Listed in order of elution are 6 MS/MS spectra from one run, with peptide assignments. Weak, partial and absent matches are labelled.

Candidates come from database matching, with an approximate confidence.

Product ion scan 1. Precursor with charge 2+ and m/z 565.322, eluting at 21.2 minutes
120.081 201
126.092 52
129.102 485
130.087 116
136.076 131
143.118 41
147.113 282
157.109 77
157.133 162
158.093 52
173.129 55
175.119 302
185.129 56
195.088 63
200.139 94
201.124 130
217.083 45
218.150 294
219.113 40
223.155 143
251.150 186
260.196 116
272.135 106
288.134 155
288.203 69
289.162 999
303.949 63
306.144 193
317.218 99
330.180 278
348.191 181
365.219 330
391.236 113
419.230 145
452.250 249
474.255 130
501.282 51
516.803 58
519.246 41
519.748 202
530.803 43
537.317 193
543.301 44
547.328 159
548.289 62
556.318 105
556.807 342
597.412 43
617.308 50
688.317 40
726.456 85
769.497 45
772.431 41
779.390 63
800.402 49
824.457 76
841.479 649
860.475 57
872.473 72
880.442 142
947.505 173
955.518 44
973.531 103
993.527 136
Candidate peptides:
- RTIIIEDNR | 0.99
Chemical formula: C47H84N16O16
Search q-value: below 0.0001
Organism: Homo sapiens
Peak assignments: 157.109 is y1-H2O; 158.093 is y1-NH3; 175.119 is y1; 272.135 is y2-NH3; 289.162 is y2; 556.318 is precursor-H2O++; 556.807 is precursor-NH3++; 597.412 is b5; 726.456 is b6; 824.457 is b7-NH3; 841.479 is b7; 872.473 is y7; 955.518 is b8; 973.531 is y8

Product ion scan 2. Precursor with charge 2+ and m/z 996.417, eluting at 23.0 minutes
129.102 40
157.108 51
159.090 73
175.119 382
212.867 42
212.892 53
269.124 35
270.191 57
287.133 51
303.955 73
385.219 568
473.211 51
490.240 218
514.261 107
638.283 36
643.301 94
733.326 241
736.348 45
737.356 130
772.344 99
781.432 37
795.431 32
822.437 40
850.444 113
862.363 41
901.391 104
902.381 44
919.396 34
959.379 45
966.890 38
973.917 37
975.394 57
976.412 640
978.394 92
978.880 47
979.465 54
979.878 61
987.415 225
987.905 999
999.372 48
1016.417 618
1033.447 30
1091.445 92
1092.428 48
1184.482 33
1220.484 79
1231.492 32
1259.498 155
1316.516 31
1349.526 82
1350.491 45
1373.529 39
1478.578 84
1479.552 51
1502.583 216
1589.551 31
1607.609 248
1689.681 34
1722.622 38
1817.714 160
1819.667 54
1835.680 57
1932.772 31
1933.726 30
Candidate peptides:
- RLDEEEEDNEGGEWER | 0.99
Chemical formula: C80H118N24O36
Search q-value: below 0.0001
Organism: Homo sapiens
Peak assignments: 157.108 is y1-H2O; 159.090 is immonium W; 175.119 is y1; 270.191 is b2; 287.133 is y2-NH3; 385.219 is b3; 473.211 is y3-NH3; 490.240 is y3; 514.261 is b4; 643.301 is b5; 733.326 is y6; 772.344 is b6; 862.363 is y7; 901.391 is b7; 959.379 is y8-NH3; 976.412 is y8; 987.415 is precursor-H2O++; 987.905 is precursor-NH3++; 999.372 is b8-NH3; 1016.417 is b8; 1091.445 is y9; 1220.484 is y10; 1259.498 is b10; 1316.516 is b11; 1349.526 is y11; 1373.529 is b12; 1478.578 is y12; 1502.583 is b13; 1607.609 is y13; 1722.622 is y14; 1817.714 is b15

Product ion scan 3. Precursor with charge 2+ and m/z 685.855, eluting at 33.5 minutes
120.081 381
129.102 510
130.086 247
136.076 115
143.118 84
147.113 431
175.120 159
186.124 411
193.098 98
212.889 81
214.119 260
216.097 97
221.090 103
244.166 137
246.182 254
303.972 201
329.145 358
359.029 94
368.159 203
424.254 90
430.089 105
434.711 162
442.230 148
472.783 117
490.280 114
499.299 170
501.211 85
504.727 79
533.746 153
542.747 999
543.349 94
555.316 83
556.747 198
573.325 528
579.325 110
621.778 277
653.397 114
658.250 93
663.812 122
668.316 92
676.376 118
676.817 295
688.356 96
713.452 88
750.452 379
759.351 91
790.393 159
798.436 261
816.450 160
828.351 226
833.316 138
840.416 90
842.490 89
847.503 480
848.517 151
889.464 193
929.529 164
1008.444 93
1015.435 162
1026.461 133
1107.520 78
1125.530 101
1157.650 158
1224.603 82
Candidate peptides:
- FEDHEGLPTVVK | 0.99
Chemical formula: C62H95N15O20
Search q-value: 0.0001
Organism: Homo sapiens
Peak assignments: 120.081 is immonium F; 129.102 is y1-H2O; 130.086 is y1-NH3; 147.113 is y1; 246.182 is y2; 490.280 is y9++; 504.727 is b9-H2O++; 543.349 is y5; 658.250 is b5; 713.452 is y7; 828.351 is b7; 842.490 is y8; 1008.444 is b9-H2O; 1026.461 is b9; 1107.520 is b10-H2O; 1125.530 is b10; 1224.603 is b11

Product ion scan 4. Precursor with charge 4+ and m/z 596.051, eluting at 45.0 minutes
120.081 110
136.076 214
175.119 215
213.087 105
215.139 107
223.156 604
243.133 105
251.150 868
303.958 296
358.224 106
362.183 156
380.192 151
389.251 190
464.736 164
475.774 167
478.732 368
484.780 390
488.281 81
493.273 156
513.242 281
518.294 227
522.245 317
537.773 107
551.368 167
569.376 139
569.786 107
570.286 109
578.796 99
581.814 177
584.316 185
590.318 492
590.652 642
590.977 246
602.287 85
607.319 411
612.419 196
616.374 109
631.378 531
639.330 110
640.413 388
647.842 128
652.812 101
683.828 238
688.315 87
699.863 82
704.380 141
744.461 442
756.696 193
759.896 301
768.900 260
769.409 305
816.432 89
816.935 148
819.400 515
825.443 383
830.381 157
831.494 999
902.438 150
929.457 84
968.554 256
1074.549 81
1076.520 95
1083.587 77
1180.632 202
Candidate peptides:
- LGLMRDDTIYEDEDVKEAIR | 0.90
Chemical formula: C101H165N27O37S
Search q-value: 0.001
Organism: Homo sapiens
Peak assignments: 136.076 is immonium Y; 175.119 is y1; 358.224 is y6++; 488.281 is y4; 537.773 is y9++; 602.287 is y10++; 616.374 is y5; 683.828 is y11++; 756.696 is y19+++; 902.438 is b8; 1074.549 is y9
Probable second peptide in the scan: HLEINPDHSIIETLR/3 at m/z 596.32, with 251.150 is b2; 380.192 is b3; 389.251 is y3; 493.273 is b4; 518.294 is y4; 607.319 is b5; 631.378 is y5; 744.461 is y6; 819.400 is b7; 831.494 is y7; 968.554 is y8; 1180.632 is y10

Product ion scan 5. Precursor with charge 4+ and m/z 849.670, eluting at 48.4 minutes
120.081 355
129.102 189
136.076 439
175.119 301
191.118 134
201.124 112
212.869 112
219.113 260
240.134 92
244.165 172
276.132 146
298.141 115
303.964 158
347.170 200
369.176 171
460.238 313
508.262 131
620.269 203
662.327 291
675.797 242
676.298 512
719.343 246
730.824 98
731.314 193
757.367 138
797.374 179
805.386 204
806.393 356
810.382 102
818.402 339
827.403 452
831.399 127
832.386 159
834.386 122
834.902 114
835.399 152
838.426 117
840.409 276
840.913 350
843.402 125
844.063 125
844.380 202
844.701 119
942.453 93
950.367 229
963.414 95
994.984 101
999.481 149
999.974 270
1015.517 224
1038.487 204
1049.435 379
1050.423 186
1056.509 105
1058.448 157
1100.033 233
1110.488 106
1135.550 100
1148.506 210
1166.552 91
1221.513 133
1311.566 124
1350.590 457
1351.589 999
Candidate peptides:
- KEPLYVGVDDDKANATVDGLEQGYVVC[Carbamidomethyl]PSEK | 0.60
Peak assignments: 129.102 is y1-H2O; 136.076 is immonium Y; 240.134 is b2-H2O; 460.238 is y4; 620.269 is y5; 719.343 is y6; 818.402 is y7; 831.399 is y15-H2O++; 840.409 is y15++; 840.913 is y15++ 13C; 1038.487 is y9; 1166.552 is y10

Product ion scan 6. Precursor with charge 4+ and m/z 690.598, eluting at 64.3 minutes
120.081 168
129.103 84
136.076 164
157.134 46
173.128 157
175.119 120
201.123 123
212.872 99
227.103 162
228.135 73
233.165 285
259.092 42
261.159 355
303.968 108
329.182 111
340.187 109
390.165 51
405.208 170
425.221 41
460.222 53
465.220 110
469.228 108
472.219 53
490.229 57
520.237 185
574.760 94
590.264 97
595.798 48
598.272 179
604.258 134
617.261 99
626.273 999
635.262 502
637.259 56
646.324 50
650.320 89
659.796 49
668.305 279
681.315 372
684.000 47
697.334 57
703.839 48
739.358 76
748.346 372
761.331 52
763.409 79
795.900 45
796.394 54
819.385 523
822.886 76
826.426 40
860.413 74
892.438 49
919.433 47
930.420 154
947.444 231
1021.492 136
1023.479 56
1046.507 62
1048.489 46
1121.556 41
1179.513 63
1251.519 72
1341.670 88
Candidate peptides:
- EDAQVAAEILEIADTPSGDKTSLETR | 0.90
Chemical formula: C115H191N31O47
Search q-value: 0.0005
Organism: Homo sapiens
Peak assignments: 175.119 is y1; 405.208 is y3; 595.798 is y11++; 646.324 is y12++; 703.839 is y13++; 739.358 is y14++; 795.900 is y15++; 860.413 is y16++; 1121.556 is b22++

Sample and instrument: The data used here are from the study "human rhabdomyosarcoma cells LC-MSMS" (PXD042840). The sample was obtained from Homo sapiens. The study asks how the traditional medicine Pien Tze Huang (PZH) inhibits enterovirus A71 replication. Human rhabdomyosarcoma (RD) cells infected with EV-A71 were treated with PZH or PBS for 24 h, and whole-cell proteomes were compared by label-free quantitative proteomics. Proteins were cut into peptides with trypsin. Fragmentation: HCD; instrument: Q Exactive HF.